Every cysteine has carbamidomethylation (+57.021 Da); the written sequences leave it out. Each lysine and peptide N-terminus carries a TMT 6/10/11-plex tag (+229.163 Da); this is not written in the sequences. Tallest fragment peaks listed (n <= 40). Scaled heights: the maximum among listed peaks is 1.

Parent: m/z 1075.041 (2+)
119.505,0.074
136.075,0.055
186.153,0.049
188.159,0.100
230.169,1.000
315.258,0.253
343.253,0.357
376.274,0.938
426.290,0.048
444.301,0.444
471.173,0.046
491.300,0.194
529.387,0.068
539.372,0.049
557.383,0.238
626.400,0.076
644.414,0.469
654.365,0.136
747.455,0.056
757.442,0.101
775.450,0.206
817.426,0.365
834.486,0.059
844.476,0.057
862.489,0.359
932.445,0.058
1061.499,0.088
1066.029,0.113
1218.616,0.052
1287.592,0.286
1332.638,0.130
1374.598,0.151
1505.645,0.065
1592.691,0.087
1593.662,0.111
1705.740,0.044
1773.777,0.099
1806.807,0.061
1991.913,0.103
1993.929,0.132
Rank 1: LTLSMSPEEDYYDK, 0.99
PTMs: only the fixed ones; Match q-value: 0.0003; From protein: Presequence protease, mitochondrial (PITRM1, A0A8V0XRX1); Measured neutral mass: 2148.067 Da; Residues whose order the peaks leave open: P7-E8
Annotated peaks:
m/z 136.075: Y immonium
m/z 230.169: cleaved tag
m/z 315.258: a1
m/z 343.253: b1
m/z 376.274: y1
m/z 426.290: b2-H2O
m/z 444.301: b2
m/z 471.173: PEED internal
m/z 491.300: y2
m/z 529.387: a3
m/z 539.372: b3-H2O
m/z 557.383: b3
m/z 626.400: b4-H2O
m/z 644.414: b4
m/z 654.365: y3
m/z 747.455: a5
m/z 757.442: b5-H2O
m/z 775.450: b5
m/z 817.426: y4
m/z 834.486: a6
m/z 844.476: b6-H2O
m/z 862.489: b6
m/z 932.445: y5
m/z 1061.499: y6
m/z 1066.029: p-H2O 2+
m/z 1287.592: y8
m/z 1332.638: b10
m/z 1374.598: y9
m/z 1505.645: y10
m/z 1592.691: y11
m/z 1773.777: b13
m/z 1806.807: y13

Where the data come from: Sample species: Gallus gallus. Bursa ground in liquid nitrogen, TCA/acetone precipitation, SDS lysis, trypsin digestion, TMT labelling and pooling, high-pH reversed-phase fractionation into 6 fractions; nanoLC (EASY-nLC 1000) Q Exactive Plus DDA. Conditions of this sample: strain: specific-pathogen-free chicken; material: bursa of Fabricius; fraction: 5. For digestion, trypsin was used. Fragmentation: HCD; instrument: Q Exactive Plus.